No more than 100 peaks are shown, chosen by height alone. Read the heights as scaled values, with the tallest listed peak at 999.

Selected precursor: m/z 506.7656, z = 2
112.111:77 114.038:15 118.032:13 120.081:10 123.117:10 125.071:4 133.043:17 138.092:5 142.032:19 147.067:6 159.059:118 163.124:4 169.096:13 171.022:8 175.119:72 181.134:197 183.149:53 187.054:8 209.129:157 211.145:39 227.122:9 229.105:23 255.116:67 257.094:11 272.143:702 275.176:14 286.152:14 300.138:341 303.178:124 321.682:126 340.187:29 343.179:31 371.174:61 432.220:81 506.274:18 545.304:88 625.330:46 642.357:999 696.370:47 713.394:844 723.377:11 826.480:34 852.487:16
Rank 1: (+26.02)-C(+57.02)LAPLEGAR (0.90)
PTMs: an acetaldehyde adduct on the N-terminus and carbamidomethylation on C1
Calculated monoisotopic mass: 1011.5172 Da
Bond coverage: 7 of 8
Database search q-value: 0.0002
Protein's organism: Homo sapiens
Observed mass: 1011.517 Da
Order not shown by the fragments: G7-A8
Peak labels:
y1: 175.119
y3: 303.178
y4: 432.220
y5: 545.304
y6: 642.357
y6++: 321.682
y7: 713.394
y8: 826.480
b1: 187.054
b2: 300.138
b3: 371.174
y3-NH3: 286.152
y6-NH3: 625.330
y7-NH3: 696.370
a1: 159.059
a2: 272.143
a3: 343.179
internal-AP: 169.096
internal-PL-CO: 183.149
internal-PL: 211.145
internal-PLE: 340.187
C(cam) immonium: 133.043

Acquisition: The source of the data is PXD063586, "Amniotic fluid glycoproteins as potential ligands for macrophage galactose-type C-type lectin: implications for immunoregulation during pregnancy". The analysed material came from Homo sapiens. Sample conditions: material: amniotic fluid. The digesting enzyme was trypsin. Mass spectrometer used: Orbitrap Exploris 480.